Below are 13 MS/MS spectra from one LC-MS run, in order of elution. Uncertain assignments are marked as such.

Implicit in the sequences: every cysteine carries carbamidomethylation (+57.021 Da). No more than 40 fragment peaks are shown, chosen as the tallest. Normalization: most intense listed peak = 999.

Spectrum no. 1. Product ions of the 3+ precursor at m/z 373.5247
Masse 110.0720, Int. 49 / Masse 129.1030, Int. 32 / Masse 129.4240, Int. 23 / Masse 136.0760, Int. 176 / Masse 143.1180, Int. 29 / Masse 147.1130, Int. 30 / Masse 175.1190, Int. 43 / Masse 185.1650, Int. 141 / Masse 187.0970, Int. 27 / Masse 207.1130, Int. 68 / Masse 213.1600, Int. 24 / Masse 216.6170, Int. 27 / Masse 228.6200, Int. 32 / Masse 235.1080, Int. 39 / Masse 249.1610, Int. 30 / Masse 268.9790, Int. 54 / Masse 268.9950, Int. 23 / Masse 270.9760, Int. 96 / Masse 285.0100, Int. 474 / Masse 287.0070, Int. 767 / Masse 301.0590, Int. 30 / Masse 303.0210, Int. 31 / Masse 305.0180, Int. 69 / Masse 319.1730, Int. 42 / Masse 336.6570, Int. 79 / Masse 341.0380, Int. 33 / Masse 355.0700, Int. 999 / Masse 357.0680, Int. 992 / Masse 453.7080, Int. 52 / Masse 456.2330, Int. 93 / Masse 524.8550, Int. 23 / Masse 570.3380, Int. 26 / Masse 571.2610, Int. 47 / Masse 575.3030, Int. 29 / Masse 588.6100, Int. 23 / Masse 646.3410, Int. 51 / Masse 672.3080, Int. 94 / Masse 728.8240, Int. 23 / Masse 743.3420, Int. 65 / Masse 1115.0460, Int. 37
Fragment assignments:
ion	m/z
y1	175.12
y3	319.17
y4	456.23
y4^2+	228.62
y5	571.26
y6	672.31
y6^2+	336.66
y7	743.34
y8^2+	453.71
b2	213.16
a2	185.17
immonium H	110.07
immonium Y	136.08
Best hit: VLYATDHSGR
Match confidence: 99%
Mass error: +0.6 ppm
Neutral mass: 1117.552 Da

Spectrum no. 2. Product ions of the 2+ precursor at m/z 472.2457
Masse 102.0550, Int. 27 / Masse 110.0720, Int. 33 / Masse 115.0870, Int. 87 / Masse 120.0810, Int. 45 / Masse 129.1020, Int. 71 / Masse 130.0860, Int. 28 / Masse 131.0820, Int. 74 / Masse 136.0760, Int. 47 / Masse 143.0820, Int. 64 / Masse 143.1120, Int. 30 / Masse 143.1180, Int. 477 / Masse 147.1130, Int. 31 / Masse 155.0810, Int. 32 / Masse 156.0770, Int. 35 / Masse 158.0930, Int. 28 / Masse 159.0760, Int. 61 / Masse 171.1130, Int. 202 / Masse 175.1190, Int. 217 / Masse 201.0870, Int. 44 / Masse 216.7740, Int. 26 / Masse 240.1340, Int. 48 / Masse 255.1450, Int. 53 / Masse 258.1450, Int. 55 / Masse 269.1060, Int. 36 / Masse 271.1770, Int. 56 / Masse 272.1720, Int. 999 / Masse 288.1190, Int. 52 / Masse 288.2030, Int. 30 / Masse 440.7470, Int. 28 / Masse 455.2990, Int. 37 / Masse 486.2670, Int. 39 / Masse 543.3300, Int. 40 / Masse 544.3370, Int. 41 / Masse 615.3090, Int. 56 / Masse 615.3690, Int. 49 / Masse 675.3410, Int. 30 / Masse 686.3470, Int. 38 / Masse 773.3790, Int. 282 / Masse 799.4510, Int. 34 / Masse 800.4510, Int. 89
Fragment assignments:
ion	m/z
y1	175.12
y2	272.17
y4	486.27
y5	615.31
y6	686.35
y7	773.38
b2	171.11
b3	258.15
y1-NH3	158.09
y2-NH3	255.15
b3-H2O	240.13
a2	143.12
int SA-CO	131.08
int SA	159.08
int AE	201.09
int SAE	288.12
immonium E	102.06
Best hit: AVSAEVDPR
Match confidence: 99%
Mass error: -0.2 ppm
Neutral mass: 942.477 Da

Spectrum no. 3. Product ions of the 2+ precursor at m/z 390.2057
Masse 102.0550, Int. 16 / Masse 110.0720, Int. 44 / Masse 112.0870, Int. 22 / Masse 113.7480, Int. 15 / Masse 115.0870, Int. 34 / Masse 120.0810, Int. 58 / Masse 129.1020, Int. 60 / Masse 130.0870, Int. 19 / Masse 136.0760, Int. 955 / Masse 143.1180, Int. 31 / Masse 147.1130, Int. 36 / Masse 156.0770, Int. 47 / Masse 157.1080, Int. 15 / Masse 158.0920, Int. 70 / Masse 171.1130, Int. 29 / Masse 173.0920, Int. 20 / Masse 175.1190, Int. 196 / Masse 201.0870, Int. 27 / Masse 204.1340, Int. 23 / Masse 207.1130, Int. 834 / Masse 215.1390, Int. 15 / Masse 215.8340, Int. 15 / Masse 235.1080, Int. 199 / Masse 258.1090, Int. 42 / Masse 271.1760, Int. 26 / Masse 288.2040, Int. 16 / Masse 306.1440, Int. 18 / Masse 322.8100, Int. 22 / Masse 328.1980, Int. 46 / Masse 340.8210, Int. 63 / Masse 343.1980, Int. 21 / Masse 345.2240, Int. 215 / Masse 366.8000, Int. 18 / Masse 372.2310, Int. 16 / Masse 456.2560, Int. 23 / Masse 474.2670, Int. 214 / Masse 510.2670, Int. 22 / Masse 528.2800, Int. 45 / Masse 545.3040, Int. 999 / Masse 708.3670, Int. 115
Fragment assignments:
ion	m/z
y1	175.12
y2	288.20
y3	345.22
y4	474.27
y5	545.30
y6	708.37
b2	235.11
b3	306.14
y1-H2O	157.11
y1-NH3	158.09
y2-NH3	271.18
y3-NH3	328.20
y4-H2O	456.26
y5-NH3	528.28
a2	207.11
int GL-CO	143.12
int GL	171.11
int AE-CO	173.09
int AE	201.09
int AEG	258.11
immonium E	102.06
immonium R-NH3	112.09
immonium Y	136.08
Best hit: AYAEGLR
Match confidence: 99%
Mass error: -0.6 ppm
Neutral mass: 778.397 Da

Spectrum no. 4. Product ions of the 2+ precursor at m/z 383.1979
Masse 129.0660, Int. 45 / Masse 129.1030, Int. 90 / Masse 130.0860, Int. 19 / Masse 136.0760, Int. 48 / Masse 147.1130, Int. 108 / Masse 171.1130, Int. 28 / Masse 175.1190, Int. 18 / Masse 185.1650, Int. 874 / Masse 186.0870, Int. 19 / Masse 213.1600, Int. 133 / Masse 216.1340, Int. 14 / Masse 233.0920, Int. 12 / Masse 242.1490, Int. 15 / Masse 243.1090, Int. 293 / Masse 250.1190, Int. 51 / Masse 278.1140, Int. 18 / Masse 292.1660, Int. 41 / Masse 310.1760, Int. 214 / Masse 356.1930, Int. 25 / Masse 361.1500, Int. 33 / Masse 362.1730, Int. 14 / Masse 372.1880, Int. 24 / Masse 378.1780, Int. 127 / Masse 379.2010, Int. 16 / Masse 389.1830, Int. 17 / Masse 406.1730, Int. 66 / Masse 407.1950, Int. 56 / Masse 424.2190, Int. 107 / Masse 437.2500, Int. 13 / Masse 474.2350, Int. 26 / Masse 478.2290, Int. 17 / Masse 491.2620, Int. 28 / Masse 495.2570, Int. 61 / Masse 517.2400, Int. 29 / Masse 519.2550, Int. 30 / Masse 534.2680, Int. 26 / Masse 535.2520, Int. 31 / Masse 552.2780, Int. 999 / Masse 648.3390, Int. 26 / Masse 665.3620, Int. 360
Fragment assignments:
ion	m/z
y1	175.12
y3	437.25
y4	552.28
y4-H2O	534.27
y4-NH3	535.25
immonium Y	136.08
Best hit: GGVDVYR
Match confidence: 80%
Neutral mass: 764.381 Da

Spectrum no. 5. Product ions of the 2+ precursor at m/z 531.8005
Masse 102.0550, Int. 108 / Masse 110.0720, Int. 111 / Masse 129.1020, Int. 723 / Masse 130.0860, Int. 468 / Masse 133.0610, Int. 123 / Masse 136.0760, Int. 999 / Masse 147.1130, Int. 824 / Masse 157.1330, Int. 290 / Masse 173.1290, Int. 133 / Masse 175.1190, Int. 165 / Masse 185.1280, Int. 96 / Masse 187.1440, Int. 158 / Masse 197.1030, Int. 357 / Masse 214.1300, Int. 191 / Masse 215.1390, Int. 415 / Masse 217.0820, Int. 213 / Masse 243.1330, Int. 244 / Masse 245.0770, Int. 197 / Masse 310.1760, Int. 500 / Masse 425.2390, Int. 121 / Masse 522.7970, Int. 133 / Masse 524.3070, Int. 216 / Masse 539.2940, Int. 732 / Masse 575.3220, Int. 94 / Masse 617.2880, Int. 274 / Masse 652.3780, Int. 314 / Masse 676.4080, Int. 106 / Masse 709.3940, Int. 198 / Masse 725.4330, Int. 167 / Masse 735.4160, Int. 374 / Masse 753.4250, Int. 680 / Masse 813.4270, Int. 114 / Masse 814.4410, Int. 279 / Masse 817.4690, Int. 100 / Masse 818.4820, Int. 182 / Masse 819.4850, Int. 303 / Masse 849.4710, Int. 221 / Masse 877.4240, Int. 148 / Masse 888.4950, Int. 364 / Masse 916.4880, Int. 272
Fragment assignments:
ion	m/z
y1	147.11
y2	310.18
y4	524.31
y7	849.47
y7^2+	425.24
b2	214.13
b5	539.29
b6	652.38
b7	753.43
b8	916.49
y1-H2O	129.10
y1-NH3	130.09
b2-NH3	197.10
b7-H2O	735.42
a7	725.43
a8	888.50
precursor-H2O^2+	522.80
int LT-CO	187.14
int LT	215.14
immonium Y	136.08
Best hit: GRPLDLTYK
Match confidence: 99%
Mass error: -0.5 ppm
Neutral mass: 1061.586 Da

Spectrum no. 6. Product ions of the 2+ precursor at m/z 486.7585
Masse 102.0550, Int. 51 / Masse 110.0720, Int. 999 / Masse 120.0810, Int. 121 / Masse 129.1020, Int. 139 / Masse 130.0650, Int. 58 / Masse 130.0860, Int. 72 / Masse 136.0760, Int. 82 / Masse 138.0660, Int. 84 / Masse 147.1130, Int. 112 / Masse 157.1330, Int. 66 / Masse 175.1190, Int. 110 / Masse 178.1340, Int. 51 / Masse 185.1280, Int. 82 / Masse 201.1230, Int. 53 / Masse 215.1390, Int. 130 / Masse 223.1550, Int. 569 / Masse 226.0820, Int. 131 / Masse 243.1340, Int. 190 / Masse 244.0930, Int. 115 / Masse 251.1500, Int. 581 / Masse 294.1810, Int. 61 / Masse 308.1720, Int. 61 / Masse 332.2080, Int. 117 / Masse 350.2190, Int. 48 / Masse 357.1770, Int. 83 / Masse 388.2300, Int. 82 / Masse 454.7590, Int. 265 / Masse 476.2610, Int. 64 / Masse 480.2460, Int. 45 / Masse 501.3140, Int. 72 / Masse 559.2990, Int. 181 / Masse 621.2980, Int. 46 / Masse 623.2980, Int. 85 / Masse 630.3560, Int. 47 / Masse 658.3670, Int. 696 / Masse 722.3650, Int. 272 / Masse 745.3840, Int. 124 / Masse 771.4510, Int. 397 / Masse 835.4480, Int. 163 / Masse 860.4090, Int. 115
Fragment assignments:
ion	m/z
y1	175.12
y4	476.26
y5	623.30
y6	722.37
y7	835.45
b2	251.15
b3	350.22
y5-CH4SO	559.30
y6-CH4SO	658.37
y7-CH4SO	771.45
b3-H2O	332.21
a2	223.16
precursor-CH4SO^2+	454.76
immonium H	110.07
immonium F	120.08
Best hit: HLVM[+15.9949]FGPR
Match confidence: 99%
Mass error: +1.4 ppm
Neutral mass: 971.502 Da

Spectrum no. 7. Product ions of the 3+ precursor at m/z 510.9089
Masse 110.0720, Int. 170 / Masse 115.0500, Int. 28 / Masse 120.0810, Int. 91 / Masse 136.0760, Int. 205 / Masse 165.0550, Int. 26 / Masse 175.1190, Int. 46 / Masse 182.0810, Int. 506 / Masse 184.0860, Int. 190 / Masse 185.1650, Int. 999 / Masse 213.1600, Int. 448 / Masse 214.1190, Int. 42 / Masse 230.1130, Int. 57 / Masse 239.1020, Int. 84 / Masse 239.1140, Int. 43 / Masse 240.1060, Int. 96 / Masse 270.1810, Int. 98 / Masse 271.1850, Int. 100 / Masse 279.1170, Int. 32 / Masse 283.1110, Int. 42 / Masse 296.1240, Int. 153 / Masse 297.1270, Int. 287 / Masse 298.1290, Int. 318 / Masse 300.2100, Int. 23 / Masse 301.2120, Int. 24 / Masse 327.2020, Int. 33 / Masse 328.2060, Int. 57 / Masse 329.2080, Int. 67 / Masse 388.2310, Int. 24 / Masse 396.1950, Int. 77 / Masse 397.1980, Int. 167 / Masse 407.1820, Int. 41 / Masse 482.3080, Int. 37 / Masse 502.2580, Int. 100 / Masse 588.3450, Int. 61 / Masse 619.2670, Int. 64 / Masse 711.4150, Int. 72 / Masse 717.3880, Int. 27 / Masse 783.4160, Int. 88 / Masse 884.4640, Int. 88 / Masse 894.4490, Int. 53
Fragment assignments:
ion	m/z
y1	175.12
y5	619.27
b8-H2O	894.45
immonium H	110.07
immonium F	120.08
Best hit: FEVHAQTVEDEAR
Match confidence: 60%
Neutral mass: 1529.705 Da

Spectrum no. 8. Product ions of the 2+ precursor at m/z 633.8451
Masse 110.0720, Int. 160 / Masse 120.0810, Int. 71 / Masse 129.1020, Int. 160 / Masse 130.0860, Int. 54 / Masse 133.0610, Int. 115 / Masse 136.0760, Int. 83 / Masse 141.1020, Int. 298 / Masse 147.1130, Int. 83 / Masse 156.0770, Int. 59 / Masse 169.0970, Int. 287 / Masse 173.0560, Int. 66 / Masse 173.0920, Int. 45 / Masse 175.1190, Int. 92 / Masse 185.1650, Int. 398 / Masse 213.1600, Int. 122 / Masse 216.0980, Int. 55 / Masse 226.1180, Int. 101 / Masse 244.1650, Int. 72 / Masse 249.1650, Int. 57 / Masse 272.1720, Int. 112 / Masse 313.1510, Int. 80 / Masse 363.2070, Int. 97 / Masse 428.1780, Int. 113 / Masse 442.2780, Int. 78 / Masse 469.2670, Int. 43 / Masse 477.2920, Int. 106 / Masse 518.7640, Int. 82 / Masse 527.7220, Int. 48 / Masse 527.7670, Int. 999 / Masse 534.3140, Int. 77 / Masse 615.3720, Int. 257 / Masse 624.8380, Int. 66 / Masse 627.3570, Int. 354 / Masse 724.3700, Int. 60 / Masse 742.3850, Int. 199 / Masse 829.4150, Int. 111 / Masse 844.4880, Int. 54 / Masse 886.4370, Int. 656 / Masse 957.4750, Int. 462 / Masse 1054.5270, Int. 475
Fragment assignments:
ion	m/z
y1	175.12
y2	272.17
y4	442.28
y6	627.36
y7	742.39
y8	829.42
y9	886.44
y10	957.48
y11	1054.53
y11^2+	527.77
b2	213.16
y7-H2O	724.37
y11-H2O^2+	518.76
a2	185.17
precursor-H2O^2+	624.84
int PA-CO	141.10
int PA	169.10
int DG	173.06
int AGS	216.10
int PAG	226.12
int PAGS	313.15
int PAGSD	428.18
Best hit: IVPAGSDGQGLPR
Match confidence: 99%
Mass error: +2.2 ppm
Neutral mass: 1265.676 Da

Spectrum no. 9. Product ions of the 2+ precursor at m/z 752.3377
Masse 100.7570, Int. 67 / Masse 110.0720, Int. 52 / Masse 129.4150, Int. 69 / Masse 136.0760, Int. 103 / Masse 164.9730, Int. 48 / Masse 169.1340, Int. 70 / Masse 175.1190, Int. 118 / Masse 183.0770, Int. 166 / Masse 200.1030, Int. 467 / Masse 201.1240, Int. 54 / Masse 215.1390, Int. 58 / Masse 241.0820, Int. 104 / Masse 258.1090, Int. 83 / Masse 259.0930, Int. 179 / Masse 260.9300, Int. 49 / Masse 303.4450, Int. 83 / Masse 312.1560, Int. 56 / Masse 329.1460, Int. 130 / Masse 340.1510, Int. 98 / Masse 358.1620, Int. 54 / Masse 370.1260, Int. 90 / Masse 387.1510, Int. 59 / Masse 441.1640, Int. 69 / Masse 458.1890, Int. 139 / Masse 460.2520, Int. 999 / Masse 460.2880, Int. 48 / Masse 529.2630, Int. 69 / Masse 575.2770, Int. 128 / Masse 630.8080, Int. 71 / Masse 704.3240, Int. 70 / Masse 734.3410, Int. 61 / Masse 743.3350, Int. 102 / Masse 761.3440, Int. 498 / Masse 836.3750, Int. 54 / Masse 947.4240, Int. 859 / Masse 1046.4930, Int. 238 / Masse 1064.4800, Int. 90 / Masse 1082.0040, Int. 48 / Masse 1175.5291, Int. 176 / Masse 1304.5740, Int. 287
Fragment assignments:
ion	m/z
y1	175.12
y4	460.25
y5	575.28
y6	704.32
y7	761.34
y8	947.42
y9	1046.49
y10	1175.53
y11	1304.57
b2	200.10
b3	329.15
b4	458.19
b6	743.34
b2-NH3	183.08
b4-NH3	441.16
int EE-H2O	241.08
int QE	258.11
int EE	259.09
int EEV-H2O	340.15
int EEV	358.16
int QEE	387.15
Best hit: AQEEVWGEDPSTR
Match confidence: 99%
Mass error: -1.9 ppm
Neutral mass: 1502.661 Da

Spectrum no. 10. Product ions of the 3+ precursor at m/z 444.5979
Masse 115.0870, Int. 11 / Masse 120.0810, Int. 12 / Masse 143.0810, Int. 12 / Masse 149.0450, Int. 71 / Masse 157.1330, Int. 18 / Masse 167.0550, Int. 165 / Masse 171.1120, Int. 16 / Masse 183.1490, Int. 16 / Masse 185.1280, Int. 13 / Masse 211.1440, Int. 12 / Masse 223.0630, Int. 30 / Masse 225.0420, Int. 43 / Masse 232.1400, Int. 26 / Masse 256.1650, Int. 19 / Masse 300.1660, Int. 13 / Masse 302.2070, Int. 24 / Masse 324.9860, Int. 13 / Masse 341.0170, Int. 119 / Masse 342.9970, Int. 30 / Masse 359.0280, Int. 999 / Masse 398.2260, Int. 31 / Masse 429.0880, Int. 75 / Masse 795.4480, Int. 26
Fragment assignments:
ion	m/z
y5^2+	300.17
y7	795.45
y7^2+	398.23
b2	143.08
b3	256.17
a2	115.09
Best hit: AALAPLPVHSLSR
Match confidence: 90%
Mass error: -0.2 ppm
Neutral mass: 1330.772 Da

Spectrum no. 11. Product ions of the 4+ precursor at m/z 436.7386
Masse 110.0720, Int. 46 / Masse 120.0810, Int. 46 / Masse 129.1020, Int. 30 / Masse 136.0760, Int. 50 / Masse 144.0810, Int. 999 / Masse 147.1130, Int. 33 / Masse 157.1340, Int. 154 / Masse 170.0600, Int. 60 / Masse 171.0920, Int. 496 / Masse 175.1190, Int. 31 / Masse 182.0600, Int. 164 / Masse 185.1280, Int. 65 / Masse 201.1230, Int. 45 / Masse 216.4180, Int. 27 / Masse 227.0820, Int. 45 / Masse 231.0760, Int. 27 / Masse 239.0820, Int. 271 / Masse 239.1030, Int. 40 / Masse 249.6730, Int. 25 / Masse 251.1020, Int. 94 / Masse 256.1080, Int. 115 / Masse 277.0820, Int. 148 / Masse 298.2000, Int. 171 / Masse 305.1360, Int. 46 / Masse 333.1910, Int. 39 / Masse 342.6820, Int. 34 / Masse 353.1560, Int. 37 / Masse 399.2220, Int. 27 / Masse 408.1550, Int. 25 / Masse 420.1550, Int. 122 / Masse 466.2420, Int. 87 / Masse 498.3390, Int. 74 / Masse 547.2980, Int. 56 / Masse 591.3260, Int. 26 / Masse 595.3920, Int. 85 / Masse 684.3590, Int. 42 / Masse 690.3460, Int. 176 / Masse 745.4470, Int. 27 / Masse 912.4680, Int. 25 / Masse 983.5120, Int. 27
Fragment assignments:
ion	m/z
y1	175.12
y4	547.30
y5	684.36
y5^2+	342.68
y6^2+	399.22
y7	912.47
y8	983.51
y10^2+	591.33
b3	353.16
b4	466.24
immonium H	110.07
immonium F	120.08
Best hit: HSQIPVVADIHFQPR
Match confidence: 90%
Mass error: +2.1 ppm
Neutral mass: 1742.925 Da

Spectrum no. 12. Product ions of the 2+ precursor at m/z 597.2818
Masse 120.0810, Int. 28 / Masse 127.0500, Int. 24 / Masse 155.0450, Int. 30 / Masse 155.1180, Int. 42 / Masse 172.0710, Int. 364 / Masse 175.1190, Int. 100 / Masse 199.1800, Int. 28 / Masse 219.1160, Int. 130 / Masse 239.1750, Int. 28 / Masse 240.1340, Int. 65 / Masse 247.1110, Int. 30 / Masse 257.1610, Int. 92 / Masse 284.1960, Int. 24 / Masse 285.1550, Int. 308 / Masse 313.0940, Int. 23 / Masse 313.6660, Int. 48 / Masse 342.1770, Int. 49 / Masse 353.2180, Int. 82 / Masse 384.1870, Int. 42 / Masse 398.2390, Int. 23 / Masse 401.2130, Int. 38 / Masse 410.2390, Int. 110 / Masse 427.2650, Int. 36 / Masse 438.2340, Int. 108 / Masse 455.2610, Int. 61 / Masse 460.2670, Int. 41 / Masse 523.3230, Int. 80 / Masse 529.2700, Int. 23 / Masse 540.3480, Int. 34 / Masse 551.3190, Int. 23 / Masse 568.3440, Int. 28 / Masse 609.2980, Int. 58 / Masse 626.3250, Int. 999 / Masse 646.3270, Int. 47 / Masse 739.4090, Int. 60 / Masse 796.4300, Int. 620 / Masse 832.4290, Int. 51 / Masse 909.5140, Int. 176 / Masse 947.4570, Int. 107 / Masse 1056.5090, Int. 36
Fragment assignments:
ion	m/z
y1	175.12
y3	460.27
y5	646.33
y7	832.43
y8	947.46
b2	247.11
y2-NH3	257.16
a2	219.12
Best hit: M[+15.9949]VDSVADWVR
Match confidence: 90%
Mass error: -4.7 ppm
Neutral mass: 1192.549 Da
Likely also present: GNLIGIPGAPER (2+, m/z 597.34): b2 172.07, b3 285.16, b4 398.24, y3 401.21, b5 455.26, y5 529.27, b6 568.34, y6 626.33, y7 739.41, y8 796.43, y9 909.51

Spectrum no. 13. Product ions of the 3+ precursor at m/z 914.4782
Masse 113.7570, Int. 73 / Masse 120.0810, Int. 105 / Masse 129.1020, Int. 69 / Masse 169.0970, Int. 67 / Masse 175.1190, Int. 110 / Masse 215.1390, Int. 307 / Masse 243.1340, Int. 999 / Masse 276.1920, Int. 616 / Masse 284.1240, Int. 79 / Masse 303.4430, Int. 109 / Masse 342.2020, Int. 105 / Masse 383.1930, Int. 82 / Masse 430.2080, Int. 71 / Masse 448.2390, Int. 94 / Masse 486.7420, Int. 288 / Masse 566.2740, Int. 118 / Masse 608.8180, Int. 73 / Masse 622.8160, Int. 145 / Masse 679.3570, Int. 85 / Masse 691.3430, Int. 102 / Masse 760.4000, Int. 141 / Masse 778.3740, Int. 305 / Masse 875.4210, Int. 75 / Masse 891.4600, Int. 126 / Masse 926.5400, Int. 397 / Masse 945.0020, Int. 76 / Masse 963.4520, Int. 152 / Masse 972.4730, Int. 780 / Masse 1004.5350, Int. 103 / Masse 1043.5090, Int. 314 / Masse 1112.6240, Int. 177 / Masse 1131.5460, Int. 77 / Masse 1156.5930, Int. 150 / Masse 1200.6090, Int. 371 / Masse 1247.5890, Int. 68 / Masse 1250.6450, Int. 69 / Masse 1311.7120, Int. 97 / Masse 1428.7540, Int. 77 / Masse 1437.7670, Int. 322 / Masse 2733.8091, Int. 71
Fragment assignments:
ion	m/z
y1	175.12
y7	760.40
y8	875.42
y9	972.47
y9^2+	486.74
y10	1043.51
y11	1156.59
y14	1437.77
y19^2+	945.00
y24^2+	1200.61
b2	243.13
b3	342.20
a2	215.14
int PA	169.10
int PAD	284.12
int VPAD	383.19
Best hit: LEVPADVEGVSHAPALLAPDTENAAVR
Match confidence: 90%
Mass error: +3.5 ppm
Neutral mass: 2740.413 Da

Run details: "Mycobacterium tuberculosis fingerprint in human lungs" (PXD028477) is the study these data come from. The study covers Homo sapiens and Mycobacterium tuberculosis H37Rv. Sample details: material: exhaled breath condensate; extract: total protein, trypsin digest. The enzyme used for digestion was trypsin. Run on Q Exactive HF-X.